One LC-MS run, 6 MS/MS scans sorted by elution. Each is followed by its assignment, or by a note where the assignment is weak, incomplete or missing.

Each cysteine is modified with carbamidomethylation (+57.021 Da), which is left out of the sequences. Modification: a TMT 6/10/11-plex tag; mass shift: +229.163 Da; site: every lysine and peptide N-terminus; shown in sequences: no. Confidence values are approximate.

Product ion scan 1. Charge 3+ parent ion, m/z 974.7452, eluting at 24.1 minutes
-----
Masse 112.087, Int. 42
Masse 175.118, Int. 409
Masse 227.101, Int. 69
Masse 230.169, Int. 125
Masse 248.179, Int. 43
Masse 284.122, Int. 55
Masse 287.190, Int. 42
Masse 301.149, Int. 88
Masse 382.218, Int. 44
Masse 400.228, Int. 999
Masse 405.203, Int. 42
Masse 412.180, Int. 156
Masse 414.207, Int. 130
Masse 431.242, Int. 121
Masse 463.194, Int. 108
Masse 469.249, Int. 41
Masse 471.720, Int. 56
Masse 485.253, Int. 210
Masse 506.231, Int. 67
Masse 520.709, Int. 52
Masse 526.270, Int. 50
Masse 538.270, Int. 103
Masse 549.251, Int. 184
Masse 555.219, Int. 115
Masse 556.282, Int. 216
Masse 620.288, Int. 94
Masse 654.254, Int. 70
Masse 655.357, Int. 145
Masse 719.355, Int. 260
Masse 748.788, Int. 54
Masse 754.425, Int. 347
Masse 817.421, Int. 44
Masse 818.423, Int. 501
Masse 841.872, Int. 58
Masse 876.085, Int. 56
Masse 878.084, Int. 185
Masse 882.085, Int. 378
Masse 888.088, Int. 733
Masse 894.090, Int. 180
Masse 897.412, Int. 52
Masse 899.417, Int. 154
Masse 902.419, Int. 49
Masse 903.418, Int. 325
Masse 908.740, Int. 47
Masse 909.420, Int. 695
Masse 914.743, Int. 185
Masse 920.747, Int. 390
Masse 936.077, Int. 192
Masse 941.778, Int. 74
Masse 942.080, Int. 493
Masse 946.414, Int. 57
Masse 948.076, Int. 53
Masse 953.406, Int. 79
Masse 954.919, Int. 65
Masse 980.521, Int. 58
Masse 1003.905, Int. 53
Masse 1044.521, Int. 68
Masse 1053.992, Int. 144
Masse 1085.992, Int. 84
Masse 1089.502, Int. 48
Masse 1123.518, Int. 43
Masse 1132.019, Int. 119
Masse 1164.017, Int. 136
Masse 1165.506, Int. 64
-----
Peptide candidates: {"GM(+15.99)DAVVPEGQVGSQDS(+79.97)DRDSS(+79.97)PQR": "strong, 90%", "GM(+15.99)DAVVPEGQVGS(+79.97)QDSDRDSS(+79.97)PQR": "very weak, 5%"}
Too few site-determining ions to place the modification firmly.
Monoisotopic mass: 2921.2103 Da
Matched intensity: 51%
Observed mass: 2921.214 Da
Peak identities under the best match:
-----
Masse 112.087, Int. 42 (imm. R-NH3)
Masse 175.118, Int. 409 (y1)
Masse 227.101, Int. 69 (unknown)
Masse 230.169, Int. 125 (intact tag)
Masse 248.179, Int. 43 (unknown)
Masse 284.122, Int. 55 (int PEG)
Masse 287.190, Int. 42 (b1)
Masse 301.149, Int. 88 (unknown)
Masse 382.218, Int. 44 (y3-H2O)
Masse 400.228, Int. 999 (y3)
Masse 405.203, Int. 42 (unknown)
Masse 412.180, Int. 156 (int PEGQ)
Masse 414.207, Int. 130 (y7-H3PO4++)
Masse 431.242, Int. 121 (unknown)
Masse 463.194, Int. 108 (y7++)
Masse 469.249, Int. 41 (y4-H3PO4)
Masse 471.720, Int. 56 (y8-H3PO4++)
Masse 485.253, Int. 210 (b3-CH4SO)
Masse 506.231, Int. 67 (unknown)
Masse 520.709, Int. 52 (y8++)
Masse 526.270, Int. 50 (unknown)
Masse 538.270, Int. 103 (unknown)
Masse 549.251, Int. 184 (b3)
Masse 555.219, Int. 115 (y9-H3PO4++)
Masse 556.282, Int. 216 (y5-H3PO4)
Masse 620.288, Int. 94 (b4)
Masse 654.254, Int. 70 (y5)
Masse 655.357, Int. 145 (b5-CH4SO)
Masse 719.355, Int. 260 (b5)
Masse 748.788, Int. 54 (y13-H3PO4++)
Masse 754.425, Int. 347 (b6-CH4SO)
Masse 817.421, Int. 44 (unknown)
Masse 818.423, Int. 501 (b6)
Masse 841.872, Int. 58 (unknown)
Masse 876.085, Int. 56 (unknown)
Masse 878.084, Int. 185 (unknown)
Masse 882.085, Int. 378 (unknown)
Masse 888.088, Int. 733 (unknown)
Masse 894.090, Int. 180 (unknown)
Masse 897.412, Int. 52 (unknown)
Masse 899.417, Int. 154 (unknown)
Masse 902.419, Int. 49 (unknown)
Masse 903.418, Int. 325 (unknown)
Masse 908.740, Int. 47 (unknown)
Masse 909.420, Int. 695 (unknown)
Masse 914.743, Int. 185 (unknown)
Masse 920.747, Int. 390 (unknown)
Masse 936.077, Int. 192 (unknown)
Masse 941.778, Int. 74 (unknown)
Masse 942.080, Int. 493 (precursor-H3PO4+++)
Masse 946.414, Int. 57 (unknown)
Masse 948.076, Int. 53 (unknown)
Masse 953.406, Int. 79 (precursor-CH4SO+++)
Masse 954.919, Int. 65 (unknown)
Masse 980.521, Int. 58 (b8-CH4SO)
Masse 1003.905, Int. 53 (y18-H3PO4++)
Masse 1044.521, Int. 68 (b8)
Masse 1053.992, Int. 144 (unknown)
Masse 1085.992, Int. 84 (b19-H3PO4++)
Masse 1089.502, Int. 48 (unknown)
Masse 1123.518, Int. 43 (unknown)
Masse 1132.019, Int. 119 (unknown)
Masse 1164.017, Int. 136 (unknown)
Masse 1165.506, Int. 64 (unknown)
-----

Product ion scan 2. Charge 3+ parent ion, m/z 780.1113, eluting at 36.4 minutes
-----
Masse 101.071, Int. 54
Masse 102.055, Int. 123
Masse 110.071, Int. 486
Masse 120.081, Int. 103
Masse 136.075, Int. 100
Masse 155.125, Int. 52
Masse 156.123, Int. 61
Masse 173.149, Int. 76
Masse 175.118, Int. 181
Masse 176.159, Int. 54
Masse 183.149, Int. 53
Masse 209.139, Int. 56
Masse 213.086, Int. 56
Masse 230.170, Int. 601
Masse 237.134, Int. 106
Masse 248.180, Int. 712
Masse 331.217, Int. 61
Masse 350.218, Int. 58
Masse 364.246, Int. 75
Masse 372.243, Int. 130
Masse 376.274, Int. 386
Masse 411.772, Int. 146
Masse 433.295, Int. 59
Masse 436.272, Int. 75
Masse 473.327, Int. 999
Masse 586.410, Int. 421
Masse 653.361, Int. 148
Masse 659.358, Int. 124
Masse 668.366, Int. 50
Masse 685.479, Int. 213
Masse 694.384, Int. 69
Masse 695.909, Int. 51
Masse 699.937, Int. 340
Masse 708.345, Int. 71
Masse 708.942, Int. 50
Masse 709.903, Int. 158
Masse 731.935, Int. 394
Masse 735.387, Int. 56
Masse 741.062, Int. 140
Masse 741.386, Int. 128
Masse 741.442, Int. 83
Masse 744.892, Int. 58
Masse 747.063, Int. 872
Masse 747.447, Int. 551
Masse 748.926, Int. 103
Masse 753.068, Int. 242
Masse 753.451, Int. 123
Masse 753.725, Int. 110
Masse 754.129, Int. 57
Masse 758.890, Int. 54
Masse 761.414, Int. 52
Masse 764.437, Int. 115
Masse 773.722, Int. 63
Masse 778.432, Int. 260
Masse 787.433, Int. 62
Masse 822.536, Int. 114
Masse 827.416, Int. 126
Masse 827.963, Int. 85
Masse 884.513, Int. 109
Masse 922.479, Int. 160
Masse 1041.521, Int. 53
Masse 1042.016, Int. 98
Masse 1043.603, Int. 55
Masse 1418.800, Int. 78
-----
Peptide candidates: {"KAS(+79.97)ETFSGGIHVLPK": "strong, 95%"}
Monoisotopic mass: 2337.3066 Da
Matched intensity: 50%
Observed mass: 2337.312 Da
Peak identities:
-----
Masse 101.071, Int. 54 (unknown)
Masse 102.055, Int. 123 (imm. E)
Masse 110.071, Int. 486 (imm. H)
Masse 120.081, Int. 103 (imm. F)
Masse 136.075, Int. 100 (unknown)
Masse 155.125, Int. 52 (unknown)
Masse 156.123, Int. 61 (unknown)
Masse 173.149, Int. 76 (unknown)
Masse 175.118, Int. 181 (unknown)
Masse 176.159, Int. 54 (unknown)
Masse 183.149, Int. 53 (unknown)
Masse 209.139, Int. 56 (int HV-CO)
Masse 213.086, Int. 56 (unknown)
Masse 230.170, Int. 601 (intact tag)
Masse 237.134, Int. 106 (int HV)
Masse 248.180, Int. 712 (unknown)
Masse 331.217, Int. 61 (unknown)
Masse 350.218, Int. 58 (int IHV)
Masse 364.246, Int. 75 (b3-H3PO4++)
Masse 372.243, Int. 130 (unknown)
Masse 376.274, Int. 386 (y1)
Masse 411.772, Int. 146 (y5++)
Masse 433.295, Int. 59 (unknown)
Masse 436.272, Int. 75 (unknown)
Masse 473.327, Int. 999 (y2)
Masse 586.410, Int. 421 (y3)
Masse 653.361, Int. 148 (b9-H3PO4++)
Masse 659.358, Int. 124 (unknown)
Masse 668.366, Int. 50 (unknown)
Masse 685.479, Int. 213 (y4)
Masse 694.384, Int. 69 (unknown)
Masse 695.909, Int. 51 (unknown)
Masse 699.937, Int. 340 (unknown)
Masse 708.345, Int. 71 (unknown)
Masse 708.942, Int. 50 (unknown)
Masse 709.903, Int. 158 (b10-H3PO4++)
Masse 731.935, Int. 394 (unknown)
Masse 735.387, Int. 56 (unknown)
Masse 741.062, Int. 140 (unknown)
Masse 741.386, Int. 128 (unknown)
Masse 741.442, Int. 83 (unknown)
Masse 744.892, Int. 58 (unknown)
Masse 747.063, Int. 872 (unknown)
Masse 747.447, Int. 551 (precursor-H3PO4+++)
Masse 748.926, Int. 103 (unknown)
Masse 753.068, Int. 242 (unknown)
Masse 753.451, Int. 123 (unknown)
Masse 753.725, Int. 110 (unknown)
Masse 754.129, Int. 57 (unknown)
Masse 758.890, Int. 54 (b10++)
Masse 761.414, Int. 52 (unknown)
Masse 764.437, Int. 115 (unknown)
Masse 773.722, Int. 63 (unknown)
Masse 778.432, Int. 260 (b11-H3PO4++)
Masse 787.433, Int. 62 (unknown)
Masse 822.536, Int. 114 (y5)
Masse 827.416, Int. 126 (b11++)
Masse 827.963, Int. 85 (b12-H3PO4++)
Masse 884.513, Int. 109 (b13-H3PO4++)
Masse 922.479, Int. 160 (unknown)
Masse 1041.521, Int. 53 (unknown)
Masse 1042.016, Int. 98 (unknown)
Masse 1043.603, Int. 55 (unknown)
Masse 1418.800, Int. 78 (b10-H3PO4)
-----

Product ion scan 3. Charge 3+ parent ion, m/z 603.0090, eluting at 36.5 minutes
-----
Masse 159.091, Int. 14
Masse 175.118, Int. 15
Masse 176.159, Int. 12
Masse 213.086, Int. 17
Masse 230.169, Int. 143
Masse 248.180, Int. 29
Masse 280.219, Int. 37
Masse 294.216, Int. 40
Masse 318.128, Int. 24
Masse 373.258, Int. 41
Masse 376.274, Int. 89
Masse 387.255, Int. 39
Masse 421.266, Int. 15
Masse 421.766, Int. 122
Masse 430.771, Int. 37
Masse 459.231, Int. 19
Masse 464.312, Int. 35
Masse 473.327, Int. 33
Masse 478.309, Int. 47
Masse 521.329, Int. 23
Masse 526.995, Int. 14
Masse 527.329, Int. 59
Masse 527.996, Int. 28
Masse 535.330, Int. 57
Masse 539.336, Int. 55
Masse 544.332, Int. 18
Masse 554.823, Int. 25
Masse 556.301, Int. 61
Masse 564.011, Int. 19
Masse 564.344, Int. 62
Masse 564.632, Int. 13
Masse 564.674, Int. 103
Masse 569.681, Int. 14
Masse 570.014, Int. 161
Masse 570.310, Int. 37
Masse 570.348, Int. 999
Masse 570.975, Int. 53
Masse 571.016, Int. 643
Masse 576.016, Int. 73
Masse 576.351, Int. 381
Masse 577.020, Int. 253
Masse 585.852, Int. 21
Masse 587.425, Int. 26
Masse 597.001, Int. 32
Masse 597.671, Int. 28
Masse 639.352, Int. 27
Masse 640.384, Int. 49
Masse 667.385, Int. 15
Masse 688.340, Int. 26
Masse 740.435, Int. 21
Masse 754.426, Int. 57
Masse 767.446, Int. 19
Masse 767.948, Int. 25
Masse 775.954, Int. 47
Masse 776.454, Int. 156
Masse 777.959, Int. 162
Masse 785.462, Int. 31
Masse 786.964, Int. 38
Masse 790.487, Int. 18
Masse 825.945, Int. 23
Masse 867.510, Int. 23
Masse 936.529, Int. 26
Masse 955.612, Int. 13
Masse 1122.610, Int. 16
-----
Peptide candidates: {"KWS(+79.97)INTYK": "very strong, 99%"}
Monoisotopic mass: 1806.0050 Da
Matched intensity: 39%
Observed mass: 1806.005 Da
Peak identities:
-----
Masse 159.091, Int. 14 (imm. W)
Masse 175.118, Int. 15 (unknown)
Masse 176.159, Int. 12 (unknown)
Masse 213.086, Int. 17 (unknown)
Masse 230.169, Int. 143 (intact tag)
Masse 248.180, Int. 29 (unknown)
Masse 280.219, Int. 37 (unknown)
Masse 294.216, Int. 40 (b1++)
Masse 318.128, Int. 24 (unknown)
Masse 373.258, Int. 41 (unknown)
Masse 376.274, Int. 89 (y1)
Masse 387.255, Int. 39 (b2++)
Masse 421.266, Int. 15 (unknown)
Masse 421.766, Int. 122 (b3-H3PO4++)
Masse 430.771, Int. 37 (unknown)
Masse 459.231, Int. 19 (unknown)
Masse 464.312, Int. 35 (unknown)
Masse 473.327, Int. 33 (unknown)
Masse 478.309, Int. 47 (b4-H3PO4++)
Masse 521.329, Int. 23 (y2-H2O)
Masse 526.995, Int. 14 (unknown)
Masse 527.329, Int. 59 (unknown)
Masse 527.996, Int. 28 (unknown)
Masse 535.330, Int. 57 (b5-H3PO4++)
Masse 539.336, Int. 55 (y2)
Masse 544.332, Int. 18 (unknown)
Masse 554.823, Int. 25 (unknown)
Masse 556.301, Int. 61 (unknown)
Masse 564.011, Int. 19 (unknown)
Masse 564.344, Int. 62 (unknown)
Masse 564.632, Int. 13 (unknown)
Masse 564.674, Int. 103 (unknown)
Masse 569.681, Int. 14 (unknown)
Masse 570.014, Int. 161 (unknown)
Masse 570.310, Int. 37 (unknown)
Masse 570.348, Int. 999 (precursor-H3PO4+++)
Masse 570.975, Int. 53 (unknown)
Masse 571.016, Int. 643 (unknown)
Masse 576.016, Int. 73 (unknown)
Masse 576.351, Int. 381 (unknown)
Masse 577.020, Int. 253 (unknown)
Masse 585.852, Int. 21 (b6-H3PO4++)
Masse 587.425, Int. 26 (b1)
Masse 597.001, Int. 32 (precursor-H2O+++)
Masse 597.671, Int. 28 (unknown)
Masse 639.352, Int. 27 (unknown)
Masse 640.384, Int. 49 (y3)
Masse 667.385, Int. 15 (b7-H3PO4++)
Masse 688.340, Int. 26 (unknown)
Masse 740.435, Int. 21 (unknown)
Masse 754.426, Int. 57 (y4)
Masse 767.446, Int. 19 (unknown)
Masse 767.948, Int. 25 (unknown)
Masse 775.954, Int. 47 (unknown)
Masse 776.454, Int. 156 (unknown)
Masse 777.959, Int. 162 (unknown)
Masse 785.462, Int. 31 (unknown)
Masse 786.964, Int. 38 (unknown)
Masse 790.487, Int. 18 (unknown)
Masse 825.945, Int. 23 (unknown)
Masse 867.510, Int. 23 (y5)
Masse 936.529, Int. 26 (y6-H3PO4)
Masse 955.612, Int. 13 (b4-H3PO4)
Masse 1122.610, Int. 16 (y7-H3PO4)
-----

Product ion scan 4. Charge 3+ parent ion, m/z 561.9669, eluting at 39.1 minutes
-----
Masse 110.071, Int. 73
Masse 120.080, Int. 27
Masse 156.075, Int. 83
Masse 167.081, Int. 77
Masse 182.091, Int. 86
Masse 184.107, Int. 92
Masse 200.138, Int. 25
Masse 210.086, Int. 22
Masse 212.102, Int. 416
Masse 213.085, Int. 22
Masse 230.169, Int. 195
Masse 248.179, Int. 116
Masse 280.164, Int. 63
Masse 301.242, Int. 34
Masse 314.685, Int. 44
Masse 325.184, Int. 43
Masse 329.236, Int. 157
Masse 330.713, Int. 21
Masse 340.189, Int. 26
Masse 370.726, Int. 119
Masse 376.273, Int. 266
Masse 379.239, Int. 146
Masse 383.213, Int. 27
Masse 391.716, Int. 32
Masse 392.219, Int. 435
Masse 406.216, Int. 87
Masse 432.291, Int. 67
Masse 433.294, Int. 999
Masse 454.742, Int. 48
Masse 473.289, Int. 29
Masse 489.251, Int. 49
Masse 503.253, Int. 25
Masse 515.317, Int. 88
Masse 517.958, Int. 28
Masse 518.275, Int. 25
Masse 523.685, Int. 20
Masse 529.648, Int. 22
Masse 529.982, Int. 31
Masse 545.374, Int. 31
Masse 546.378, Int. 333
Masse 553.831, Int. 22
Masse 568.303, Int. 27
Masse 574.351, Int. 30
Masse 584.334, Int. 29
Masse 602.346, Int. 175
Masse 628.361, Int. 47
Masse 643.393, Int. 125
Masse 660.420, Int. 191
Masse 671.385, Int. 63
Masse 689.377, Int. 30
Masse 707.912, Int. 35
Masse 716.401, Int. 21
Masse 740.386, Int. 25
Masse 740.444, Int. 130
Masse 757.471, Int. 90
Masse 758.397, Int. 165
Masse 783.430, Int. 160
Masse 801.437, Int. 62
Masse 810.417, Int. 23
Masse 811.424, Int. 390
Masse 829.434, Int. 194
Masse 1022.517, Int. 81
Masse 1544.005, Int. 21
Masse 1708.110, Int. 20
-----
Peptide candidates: {"VWSSS(+79.97)APNLGK": "strong, 95%"}
Monoisotopic mass: 1682.8799 Da
Matched intensity: 62%
Observed mass: 1682.879 Da
Peak identities:
-----
Masse 110.071, Int. 73 (unknown)
Masse 120.080, Int. 27 (unknown)
Masse 156.075, Int. 83 (unknown)
Masse 167.081, Int. 77 (unknown)
Masse 182.091, Int. 86 (unknown)
Masse 184.107, Int. 92 (int PN-CO)
Masse 200.138, Int. 25 (unknown)
Masse 210.086, Int. 22 (unknown)
Masse 212.102, Int. 416 (int PN)
Masse 213.085, Int. 22 (unknown)
Masse 230.169, Int. 195 (intact tag)
Masse 248.179, Int. 116 (unknown)
Masse 280.164, Int. 63 (unknown)
Masse 301.242, Int. 34 (a1)
Masse 314.685, Int. 44 (unknown)
Masse 325.184, Int. 43 (int PNL)
Masse 329.236, Int. 157 (b1)
Masse 330.713, Int. 21 (y4++)
Masse 340.189, Int. 26 (unknown)
Masse 370.726, Int. 119 (y5-NH3++)
Masse 376.273, Int. 266 (y1)
Masse 379.239, Int. 146 (y5++)
Masse 383.213, Int. 27 (unknown)
Masse 391.716, Int. 32 (unknown)
Masse 392.219, Int. 435 (unknown)
Masse 406.216, Int. 87 (unknown)
Masse 432.291, Int. 67 (unknown)
Masse 433.294, Int. 999 (y2)
Masse 454.742, Int. 48 (unknown)
Masse 473.289, Int. 29 (unknown)
Masse 489.251, Int. 49 (y7-H2O++)
Masse 503.253, Int. 25 (unknown)
Masse 515.317, Int. 88 (b2)
Masse 517.958, Int. 28 (unknown)
Masse 518.275, Int. 25 (unknown)
Masse 523.685, Int. 20 (unknown)
Masse 529.648, Int. 22 (unknown)
Masse 529.982, Int. 31 (unknown)
Masse 545.374, Int. 31 (unknown)
Masse 546.378, Int. 333 (y3)
Masse 553.831, Int. 22 (unknown)
Masse 568.303, Int. 27 (unknown)
Masse 574.351, Int. 30 (a3)
Masse 584.334, Int. 29 (b3-H2O)
Masse 602.346, Int. 175 (b3)
Masse 628.361, Int. 47 (unknown)
Masse 643.393, Int. 125 (y4-NH3)
Masse 660.420, Int. 191 (y4)
Masse 671.385, Int. 63 (unknown)
Masse 689.377, Int. 30 (b4)
Masse 707.912, Int. 35 (unknown)
Masse 716.401, Int. 21 (unknown)
Masse 740.386, Int. 25 (unknown)
Masse 740.444, Int. 130 (y5-NH3)
Masse 757.471, Int. 90 (y5)
Masse 758.397, Int. 165 (b5-H3PO4)
Masse 783.430, Int. 160 (unknown)
Masse 801.437, Int. 62 (unknown)
Masse 810.417, Int. 23 (unknown)
Masse 811.424, Int. 390 (unknown)
Masse 829.434, Int. 194 (b6-H3PO4)
Masse 1022.517, Int. 81 (unknown)
Masse 1544.005, Int. 21 (unknown)
Masse 1708.110, Int. 20 (unknown)
-----

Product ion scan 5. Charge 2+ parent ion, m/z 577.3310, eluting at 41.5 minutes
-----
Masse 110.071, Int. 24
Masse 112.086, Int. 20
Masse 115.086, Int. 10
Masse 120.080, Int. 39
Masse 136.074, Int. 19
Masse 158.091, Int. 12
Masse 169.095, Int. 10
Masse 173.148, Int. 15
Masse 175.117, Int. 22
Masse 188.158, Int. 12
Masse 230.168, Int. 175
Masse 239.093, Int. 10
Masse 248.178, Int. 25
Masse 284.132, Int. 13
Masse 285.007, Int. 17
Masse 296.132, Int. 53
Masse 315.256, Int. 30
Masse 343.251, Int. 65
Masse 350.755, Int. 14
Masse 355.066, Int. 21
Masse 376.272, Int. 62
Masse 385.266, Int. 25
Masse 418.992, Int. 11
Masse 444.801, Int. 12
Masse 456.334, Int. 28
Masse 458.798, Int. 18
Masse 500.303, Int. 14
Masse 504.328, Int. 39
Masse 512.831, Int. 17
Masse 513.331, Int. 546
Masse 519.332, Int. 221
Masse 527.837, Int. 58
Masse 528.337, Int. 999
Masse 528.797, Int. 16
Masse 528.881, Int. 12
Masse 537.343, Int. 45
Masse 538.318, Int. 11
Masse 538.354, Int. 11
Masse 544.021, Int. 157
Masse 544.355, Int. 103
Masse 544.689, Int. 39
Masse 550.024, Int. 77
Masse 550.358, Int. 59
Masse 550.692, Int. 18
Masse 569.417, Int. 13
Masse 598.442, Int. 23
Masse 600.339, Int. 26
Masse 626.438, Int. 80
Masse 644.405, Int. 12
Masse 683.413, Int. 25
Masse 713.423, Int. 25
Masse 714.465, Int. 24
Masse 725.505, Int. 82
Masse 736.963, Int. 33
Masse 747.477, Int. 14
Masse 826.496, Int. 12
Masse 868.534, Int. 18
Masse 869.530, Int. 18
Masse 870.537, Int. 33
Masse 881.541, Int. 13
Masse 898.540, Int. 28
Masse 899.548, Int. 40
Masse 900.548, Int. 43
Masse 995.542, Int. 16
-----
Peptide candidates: {"LLGIVSS(+79.97)R": "weak, 50%", "LLGIVS(+79.97)SR": "weak, 45%"}
Too few site-determining ions to place the modification firmly.
Observed mass: 1152.647 Da
Peak identities under the best match:
-----
Masse 110.071, Int. 24 (unknown)
Masse 112.086, Int. 20 (imm. R-NH3)
Masse 115.086, Int. 10 (unknown)
Masse 120.080, Int. 39 (unknown)
Masse 136.074, Int. 19 (unknown)
Masse 158.091, Int. 12 (y1-NH3)
Masse 169.095, Int. 10 (unknown)
Masse 173.148, Int. 15 (unknown)
Masse 175.117, Int. 22 (y1)
Masse 188.158, Int. 12 (unknown)
Masse 230.168, Int. 175 (intact tag)
Masse 239.093, Int. 10 (unknown)
Masse 248.178, Int. 25 (unknown)
Masse 284.132, Int. 13 (unknown)
Masse 285.007, Int. 17 (unknown)
Masse 296.132, Int. 53 (unknown)
Masse 315.256, Int. 30 (a1)
Masse 343.251, Int. 65 (b1)
Masse 350.755, Int. 14 (unknown)
Masse 355.066, Int. 21 (unknown)
Masse 376.272, Int. 62 (unknown)
Masse 385.266, Int. 25 (unknown)
Masse 418.992, Int. 11 (unknown)
Masse 444.801, Int. 12 (unknown)
Masse 456.334, Int. 28 (b2)
Masse 458.798, Int. 18 (unknown)
Masse 500.303, Int. 14 (unknown)
Masse 504.328, Int. 39 (unknown)
Masse 512.831, Int. 17 (unknown)
Masse 513.331, Int. 546 (unknown)
Masse 519.332, Int. 221 (unknown)
Masse 527.837, Int. 58 (unknown)
Masse 528.337, Int. 999 (precursor-H3PO4++)
Masse 528.797, Int. 16 (unknown)
Masse 528.881, Int. 12 (unknown)
Masse 537.343, Int. 45 (unknown)
Masse 538.318, Int. 11 (unknown)
Masse 538.354, Int. 11 (unknown)
Masse 544.021, Int. 157 (unknown)
Masse 544.355, Int. 103 (unknown)
Masse 544.689, Int. 39 (unknown)
Masse 550.024, Int. 77 (unknown)
Masse 550.358, Int. 59 (unknown)
Masse 550.692, Int. 18 (unknown)
Masse 569.417, Int. 13 (unknown)
Masse 598.442, Int. 23 (a4)
Masse 600.339, Int. 26 (y6-H3PO4)
Masse 626.438, Int. 80 (b4)
Masse 644.405, Int. 12 (unknown)
Masse 683.413, Int. 25 (unknown)
Masse 713.423, Int. 25 (y7-H3PO4)
Masse 714.465, Int. 24 (unknown)
Masse 725.505, Int. 82 (b5)
Masse 736.963, Int. 33 (unknown)
Masse 747.477, Int. 14 (unknown)
Masse 826.496, Int. 12 (unknown)
Masse 868.534, Int. 18 (unknown)
Masse 869.530, Int. 18 (unknown)
Masse 870.537, Int. 33 (unknown)
Masse 881.541, Int. 13 (unknown)
Masse 898.540, Int. 28 (unknown)
Masse 899.548, Int. 40 (unknown)
Masse 900.548, Int. 43 (unknown)
Masse 995.542, Int. 16 (unknown)
-----

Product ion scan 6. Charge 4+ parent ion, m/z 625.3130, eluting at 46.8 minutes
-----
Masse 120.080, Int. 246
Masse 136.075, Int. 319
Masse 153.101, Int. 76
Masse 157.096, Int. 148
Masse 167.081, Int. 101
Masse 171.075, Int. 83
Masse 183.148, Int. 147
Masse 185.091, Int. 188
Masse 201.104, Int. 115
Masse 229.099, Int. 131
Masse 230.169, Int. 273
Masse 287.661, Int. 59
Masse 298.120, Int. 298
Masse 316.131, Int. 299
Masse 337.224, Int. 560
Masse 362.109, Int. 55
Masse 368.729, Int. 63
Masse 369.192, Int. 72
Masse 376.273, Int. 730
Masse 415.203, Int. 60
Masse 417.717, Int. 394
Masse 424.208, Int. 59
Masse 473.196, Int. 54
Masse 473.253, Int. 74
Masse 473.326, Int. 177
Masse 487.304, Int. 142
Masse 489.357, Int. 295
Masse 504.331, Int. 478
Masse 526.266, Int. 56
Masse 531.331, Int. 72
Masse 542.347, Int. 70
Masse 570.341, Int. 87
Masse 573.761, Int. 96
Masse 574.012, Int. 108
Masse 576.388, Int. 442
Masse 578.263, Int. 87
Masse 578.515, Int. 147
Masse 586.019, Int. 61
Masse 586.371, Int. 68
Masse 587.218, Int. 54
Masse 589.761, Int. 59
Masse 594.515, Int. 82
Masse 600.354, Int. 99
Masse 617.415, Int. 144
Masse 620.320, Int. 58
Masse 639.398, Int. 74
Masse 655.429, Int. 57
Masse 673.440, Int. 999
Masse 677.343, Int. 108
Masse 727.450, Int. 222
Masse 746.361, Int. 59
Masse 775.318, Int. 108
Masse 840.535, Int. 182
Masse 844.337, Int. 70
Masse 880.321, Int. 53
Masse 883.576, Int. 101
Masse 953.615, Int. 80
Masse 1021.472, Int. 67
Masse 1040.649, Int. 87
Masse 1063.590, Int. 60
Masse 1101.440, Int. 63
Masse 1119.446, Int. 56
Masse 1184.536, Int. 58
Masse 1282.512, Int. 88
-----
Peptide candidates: {"SSS(+79.97)FGSTSSYPMSPIPSIK": "weak, 40%", "SS(+79.97)SFGSTSSYPMSPIPSIK": "very weak, 35%", "S(+79.97)SSFGSTSSYPMSPIPSIK": "very weak, 10%"}
Too few site-determining ions to place the modification firmly.
Observed mass: 2497.223 Da
Peak identities under the best match:
-----
Masse 120.080, Int. 246 (imm. F)
Masse 136.075, Int. 319 (imm. Y)
Masse 153.101, Int. 76 (unknown)
Masse 157.096, Int. 148 (int SP-CO)
Masse 167.081, Int. 101 (int SP-H2O)
Masse 171.075, Int. 83 (unknown)
Masse 183.148, Int. 147 (unknown)
Masse 185.091, Int. 188 (int SP)
Masse 201.104, Int. 115 (int PM-CO)
Masse 229.099, Int. 131 (int PM)
Masse 230.169, Int. 273 (intact tag)
Masse 287.661, Int. 59 (unknown)
Masse 298.120, Int. 298 (int PMS-H2O)
Masse 316.131, Int. 299 (int PMS)
Masse 337.224, Int. 560 (y4++)
Masse 362.109, Int. 55 (unknown)
Masse 368.729, Int. 63 (unknown)
Masse 369.192, Int. 72 (unknown)
Masse 376.273, Int. 730 (y1)
Masse 415.203, Int. 60 (unknown)
Masse 417.717, Int. 394 (unknown)
Masse 424.208, Int. 59 (unknown)
Masse 473.196, Int. 54 (unknown)
Masse 473.253, Int. 74 (b3-H3PO4)
Masse 473.326, Int. 177 (unknown)
Masse 487.304, Int. 142 (unknown)
Masse 489.357, Int. 295 (y2)
Masse 504.331, Int. 478 (unknown)
Masse 526.266, Int. 56 (int PMSPI)
Masse 531.331, Int. 72 (unknown)
Masse 542.347, Int. 70 (unknown)
Masse 570.341, Int. 87 (unknown)
Masse 573.761, Int. 96 (unknown)
Masse 574.012, Int. 108 (unknown)
Masse 576.388, Int. 442 (y3)
Masse 578.263, Int. 87 (unknown)
Masse 578.515, Int. 147 (unknown)
Masse 586.019, Int. 61 (unknown)
Masse 586.371, Int. 68 (unknown)
Masse 587.218, Int. 54 (unknown)
Masse 589.761, Int. 59 (unknown)
Masse 594.515, Int. 82 (unknown)
Masse 600.354, Int. 99 (unknown)
Masse 617.415, Int. 144 (unknown)
Masse 620.320, Int. 58 (b4-H3PO4)
Masse 639.398, Int. 74 (unknown)
Masse 655.429, Int. 57 (y4-H2O)
Masse 673.440, Int. 999 (y4)
Masse 677.343, Int. 108 (b5-H3PO4)
Masse 727.450, Int. 222 (unknown)
Masse 746.361, Int. 59 (unknown)
Masse 775.318, Int. 108 (b5)
Masse 840.535, Int. 182 (unknown)
Masse 844.337, Int. 70 (b6-H2O)
Masse 880.321, Int. 53 (unknown)
Masse 883.576, Int. 101 (y6)
Masse 953.615, Int. 80 (unknown)
Masse 1021.472, Int. 67 (unknown)
Masse 1040.649, Int. 87 (unknown)
Masse 1063.590, Int. 60 (unknown)
Masse 1101.440, Int. 63 (unknown)
Masse 1119.446, Int. 56 (b9-H2O)
Masse 1184.536, Int. 58 (unknown)
Masse 1282.512, Int. 88 (b10-H2O)
-----

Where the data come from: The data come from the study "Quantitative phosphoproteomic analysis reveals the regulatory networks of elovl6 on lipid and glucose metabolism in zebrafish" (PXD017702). The sample comes from Danio rerio. Sample details: material: liver; extract: IMAC phosphopeptide enrichment; tmt mix: wild type and elovl6 knockout livers. Enzymatic digestion was performed using trypsin. Data were collected with HCD fragmentation on Q Exactive Plus.